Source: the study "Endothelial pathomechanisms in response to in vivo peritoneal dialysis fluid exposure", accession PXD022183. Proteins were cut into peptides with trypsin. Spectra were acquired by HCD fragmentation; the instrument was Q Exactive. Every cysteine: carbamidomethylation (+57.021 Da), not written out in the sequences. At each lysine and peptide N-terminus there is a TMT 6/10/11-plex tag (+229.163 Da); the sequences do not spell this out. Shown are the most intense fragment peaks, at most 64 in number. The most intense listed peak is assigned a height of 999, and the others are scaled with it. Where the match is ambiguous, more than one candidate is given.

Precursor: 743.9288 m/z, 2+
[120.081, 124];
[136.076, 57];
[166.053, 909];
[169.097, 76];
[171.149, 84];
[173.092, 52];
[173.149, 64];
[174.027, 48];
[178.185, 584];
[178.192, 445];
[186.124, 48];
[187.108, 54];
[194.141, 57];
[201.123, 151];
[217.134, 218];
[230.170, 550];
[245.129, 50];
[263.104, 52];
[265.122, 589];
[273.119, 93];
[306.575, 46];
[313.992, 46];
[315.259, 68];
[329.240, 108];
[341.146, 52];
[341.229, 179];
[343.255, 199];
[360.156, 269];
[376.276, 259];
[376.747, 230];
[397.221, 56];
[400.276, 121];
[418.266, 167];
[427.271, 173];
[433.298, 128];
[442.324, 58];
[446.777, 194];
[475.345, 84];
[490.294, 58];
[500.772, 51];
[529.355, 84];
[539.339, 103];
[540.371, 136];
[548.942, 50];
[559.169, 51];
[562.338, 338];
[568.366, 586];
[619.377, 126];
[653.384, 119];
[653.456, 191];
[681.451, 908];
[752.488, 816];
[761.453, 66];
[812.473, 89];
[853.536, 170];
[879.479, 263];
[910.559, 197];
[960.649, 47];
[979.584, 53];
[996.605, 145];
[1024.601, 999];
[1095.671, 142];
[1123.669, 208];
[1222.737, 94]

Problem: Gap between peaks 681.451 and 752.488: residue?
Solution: Difference 71.037, in line with alanine (A) (residue mass 71.037).

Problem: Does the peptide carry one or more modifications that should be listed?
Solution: Yes, list oxidation on M13.

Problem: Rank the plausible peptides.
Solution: LGPALATGNVVVM(ox)
Certainty: almost certain, 99%

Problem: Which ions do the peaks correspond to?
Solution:
1024.601,b9
166.053,y1
681.451,b5
752.488,b6
265.122,y2
568.366,b4
230.170,intact tag
1123.669,b10
343.255,b1
910.559,b8
653.456,a5
853.536,b7
201.123,y2-64
996.605,a9
1095.671,a10
540.371,a4
400.276,b2
1222.737,b11
273.119,internal-TGN
169.097,internal-PA
315.259,a1
173.092,internal-AT

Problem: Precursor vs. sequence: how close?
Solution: The theoretical value, m/z 743.9287, yields a relative error of +0.2 ppm.

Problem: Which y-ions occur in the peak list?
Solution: y1 and y2.

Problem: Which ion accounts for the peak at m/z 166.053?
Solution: The peak at m/z 166.053 is assigned to y1, which represents the last residue (M), charge 1+.

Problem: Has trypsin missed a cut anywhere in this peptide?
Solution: Count: 0.